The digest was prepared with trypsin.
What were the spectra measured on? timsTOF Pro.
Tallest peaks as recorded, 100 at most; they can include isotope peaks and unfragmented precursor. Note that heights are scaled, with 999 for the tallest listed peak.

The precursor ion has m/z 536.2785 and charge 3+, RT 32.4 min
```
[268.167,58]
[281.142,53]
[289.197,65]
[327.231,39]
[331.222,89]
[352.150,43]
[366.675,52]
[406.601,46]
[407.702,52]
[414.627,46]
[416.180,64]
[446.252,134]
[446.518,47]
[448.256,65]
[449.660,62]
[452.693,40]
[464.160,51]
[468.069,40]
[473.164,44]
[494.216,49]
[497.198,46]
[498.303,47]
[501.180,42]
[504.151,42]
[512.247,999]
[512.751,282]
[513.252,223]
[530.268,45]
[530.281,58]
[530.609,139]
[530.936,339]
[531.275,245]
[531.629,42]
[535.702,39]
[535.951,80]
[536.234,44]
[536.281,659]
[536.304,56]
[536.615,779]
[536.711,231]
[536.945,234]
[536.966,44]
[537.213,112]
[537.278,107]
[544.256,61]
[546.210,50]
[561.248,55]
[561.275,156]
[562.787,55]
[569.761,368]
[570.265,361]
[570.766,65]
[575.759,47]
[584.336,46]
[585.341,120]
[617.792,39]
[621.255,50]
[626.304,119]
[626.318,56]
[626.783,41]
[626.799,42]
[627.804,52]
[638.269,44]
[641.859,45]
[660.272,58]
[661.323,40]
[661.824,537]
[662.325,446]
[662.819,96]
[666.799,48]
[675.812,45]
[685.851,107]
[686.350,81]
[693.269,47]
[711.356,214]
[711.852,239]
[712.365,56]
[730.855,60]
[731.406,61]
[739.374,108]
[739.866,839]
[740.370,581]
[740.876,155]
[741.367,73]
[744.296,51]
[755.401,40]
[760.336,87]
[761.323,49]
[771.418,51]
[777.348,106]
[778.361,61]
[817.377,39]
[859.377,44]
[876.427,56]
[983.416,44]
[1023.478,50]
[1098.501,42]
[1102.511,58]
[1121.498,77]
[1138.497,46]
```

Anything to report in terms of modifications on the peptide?
Yes, specifically deamidation on N6.

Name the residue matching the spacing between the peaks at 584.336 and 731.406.
The spacing comes out at 147.070. That corresponds to phenylalanine (F), residue mass 147.068.

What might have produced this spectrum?
KGVAIN[Deamidated]FVTDDDRR
P(correct): 99%
Also possible: none close

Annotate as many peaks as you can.
b(3)-NH3: 268.167
y(4)++: 281.142
y(2): 331.222
y(3): 446.252
y(8)++: 512.247
y(8)++ iso1: 512.751
y(8)++ iso2: 513.252
parent-H2O+++: 530.268
parent-NH3+++: 530.609
parent+++: 536.281
parent+++ iso1: 536.615
parent+++ iso2: 536.945
parent+++ iso3: 537.278
y(4)-NH3: 544.256
y(9)-NH3++: 561.248
y(4): 561.275
y(9)++: 569.761
y(9)++ iso1: 570.265
y(9)++ iso2: 570.766
b(6): 584.336
y(10)-NH3++: 617.792
y(10)++: 626.304
y(11)++: 661.824
y(11)++ iso1: 662.325
y(12)++: 711.356
y(12)++ iso1: 711.852
y(13)-H2O++: 730.855
b(7): 731.406
y(13)++: 739.866
y(13)++ iso1: 740.370
y(13)++ iso2: 740.876
y(6)-NH3: 760.336
y(6): 777.348
y(7)-NH3: 859.377
y(7): 876.427
y(8): 1023.478
y(9)-NH3: 1121.498
y(9): 1138.497

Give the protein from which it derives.
RNA helicase (EDS130_LOCUS23447, A0A814TYV4, Adineta ricciae), residues 397 to 410 (not unique: other genes encoding it, 14).

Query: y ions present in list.
y2, y3, y4, y6, y7, y8, y9, y10, y11, y12 and y13.